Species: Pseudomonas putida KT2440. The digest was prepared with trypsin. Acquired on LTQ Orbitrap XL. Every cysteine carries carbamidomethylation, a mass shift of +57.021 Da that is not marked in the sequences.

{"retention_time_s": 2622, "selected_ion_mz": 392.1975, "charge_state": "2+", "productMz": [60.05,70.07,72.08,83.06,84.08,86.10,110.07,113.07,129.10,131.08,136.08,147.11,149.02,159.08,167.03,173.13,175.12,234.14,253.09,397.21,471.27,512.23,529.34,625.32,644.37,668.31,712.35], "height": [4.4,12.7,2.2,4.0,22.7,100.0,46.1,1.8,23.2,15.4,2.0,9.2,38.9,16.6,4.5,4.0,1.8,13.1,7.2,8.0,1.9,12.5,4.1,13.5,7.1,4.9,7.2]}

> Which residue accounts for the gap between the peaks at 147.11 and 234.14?
Gap of 87.03 observed, consistent with residue mass 87.03 for serine (S).

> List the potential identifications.
ASLDYSK, 99%

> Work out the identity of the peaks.
mz,ion
60.05,immonium S
84.08,immonium K-NH3
86.10,immonium L/I
129.10,y(1)-H2O
131.08,a(2)
136.08,immonium Y
147.11,y(1)
159.08,b(2)
234.14,y(2)
397.21,y(3)
512.23,y(4)
625.32,y(5)
712.35,y(6)

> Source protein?
Probable efflux pump outer membrane protein TtgC (ttgC, Q88N32), residues 358 to 364.

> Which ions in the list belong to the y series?
y1, y2, y3, y4, y5 and y6.